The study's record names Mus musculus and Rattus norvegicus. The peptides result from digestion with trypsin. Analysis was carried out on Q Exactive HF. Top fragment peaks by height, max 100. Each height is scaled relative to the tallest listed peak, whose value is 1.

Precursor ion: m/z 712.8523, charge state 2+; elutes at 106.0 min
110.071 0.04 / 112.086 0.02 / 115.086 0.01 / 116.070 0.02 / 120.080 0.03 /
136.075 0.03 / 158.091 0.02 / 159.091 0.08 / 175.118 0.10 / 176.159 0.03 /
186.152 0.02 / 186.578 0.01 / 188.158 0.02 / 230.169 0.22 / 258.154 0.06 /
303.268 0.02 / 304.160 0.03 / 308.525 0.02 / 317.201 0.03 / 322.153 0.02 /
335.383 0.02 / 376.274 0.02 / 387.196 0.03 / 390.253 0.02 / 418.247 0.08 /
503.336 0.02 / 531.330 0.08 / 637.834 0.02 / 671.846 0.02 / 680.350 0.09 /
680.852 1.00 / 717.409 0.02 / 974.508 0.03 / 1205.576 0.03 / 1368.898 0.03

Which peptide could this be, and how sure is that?
[TMT6plex]-STLWQEEM[Oxidation]R (firm, 99%)

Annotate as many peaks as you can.
680.85 -> parent-CH4SO^2, 230.17 -> intact tag, 175.12 -> y1, 531.33 -> b3, 159.09 -> W immonium, 418.25 -> b2, 258.15 -> y2-CH4SO, 317.20 -> b1, 387.20 -> y3-CH4SO, 974.51 -> b6, 112.09 -> R-NH3 immonium, 503.34 -> a3, 158.09 -> y1-NH3, 717.41 -> b4, 390.25 -> a2, 322.15 -> y2

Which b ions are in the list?
b1, b2, b3, b4 and b6.

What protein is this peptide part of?
Myosin phosphatase Rho-interacting protein (Mprip, P97434, Mus musculus), residues 202 to 210; number of other genes with the same peptide: 2.

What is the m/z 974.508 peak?
m/z 974.508 is identified as b6, representing the first 6 residues (STLWQE), charge 1+.